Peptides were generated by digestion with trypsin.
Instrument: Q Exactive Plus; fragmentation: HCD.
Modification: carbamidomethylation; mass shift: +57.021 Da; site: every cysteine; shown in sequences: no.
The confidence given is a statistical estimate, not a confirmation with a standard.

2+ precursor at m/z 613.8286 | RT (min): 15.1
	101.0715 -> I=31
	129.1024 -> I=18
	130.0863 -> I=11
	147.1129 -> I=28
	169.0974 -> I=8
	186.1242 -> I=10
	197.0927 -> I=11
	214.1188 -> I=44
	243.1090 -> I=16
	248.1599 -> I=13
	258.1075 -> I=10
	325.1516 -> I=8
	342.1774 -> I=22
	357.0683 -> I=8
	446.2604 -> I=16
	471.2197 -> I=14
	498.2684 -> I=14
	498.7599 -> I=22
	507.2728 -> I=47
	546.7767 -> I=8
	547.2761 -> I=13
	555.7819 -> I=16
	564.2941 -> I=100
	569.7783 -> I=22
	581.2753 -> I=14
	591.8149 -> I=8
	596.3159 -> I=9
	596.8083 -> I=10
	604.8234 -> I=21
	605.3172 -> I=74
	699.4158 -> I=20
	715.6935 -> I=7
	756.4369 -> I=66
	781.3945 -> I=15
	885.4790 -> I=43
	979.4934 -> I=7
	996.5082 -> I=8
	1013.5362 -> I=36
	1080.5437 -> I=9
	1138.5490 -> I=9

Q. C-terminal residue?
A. Lysine, written K.

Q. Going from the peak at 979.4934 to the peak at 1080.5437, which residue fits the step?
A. They sit 101.0503 apart, and that matches threonine (T) (residue mass 101.0477).

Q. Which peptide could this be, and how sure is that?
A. {"VNQEGPRPTTK": "99%"}

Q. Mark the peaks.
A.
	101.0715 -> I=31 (immonium Q)
	129.1024 -> I=18 (y1-H2O)
	130.0863 -> I=11 (y1-NH3)
	147.1129 -> I=28 (y1)
	169.0974 -> I=8 (?)
	186.1242 -> I=10 (a2)
	197.0927 -> I=11 (b2-NH3)
	214.1188 -> I=44 (b2)
	243.1090 -> I=16 (int NQ)
	248.1599 -> I=13 (y2)
	258.1075 -> I=10 (int QE)
	325.1516 -> I=8 (b3-NH3)
	342.1774 -> I=22 (b3)
	357.0683 -> I=8 (?)
	446.2604 -> I=16 (y4)
	471.2197 -> I=14 (b4)
	498.2684 -> I=14 (y9-H2O 2+)
	498.7599 -> I=22 (y9-NH3 2+)
	507.2728 -> I=47 (y9 2+)
	546.7767 -> I=8 (?)
	547.2761 -> I=13 (?)
	555.7819 -> I=16 (y10-NH3 2+)
	564.2941 -> I=100 (y10 2+)
	569.7783 -> I=22 (?)
	581.2753 -> I=14 (?)
	591.8149 -> I=8 (?)
	596.3159 -> I=9 (?)
	596.8083 -> I=10 (?)
	604.8234 -> I=21 (precursor-H2O 2+)
	605.3172 -> I=74 (precursor-NH3 2+)
	699.4158 -> I=20 (y6)
	715.6935 -> I=7 (?)
	756.4369 -> I=66 (y7)
	781.3945 -> I=15 (b7)
	885.4790 -> I=43 (y8)
	979.4934 -> I=7 (b9)
	996.5082 -> I=8 (y9-NH3)
	1013.5362 -> I=36 (y9)
	1080.5437 -> I=9 (b10)
	1138.5490 -> I=9 (?)

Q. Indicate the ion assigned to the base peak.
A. m/z 564.2941 corresponds to y10 2+, i.e. the last 10 residues (NQEGPRPTTK), charge 2+.

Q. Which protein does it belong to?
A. Lam-2 (WBGene00276112, A0A2A6CR85, Pristionchus pacificus), residues 591 to 601.

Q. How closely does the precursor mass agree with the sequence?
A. Since the calculated m/z is 613.8280, the error works out to +0.9 ppm.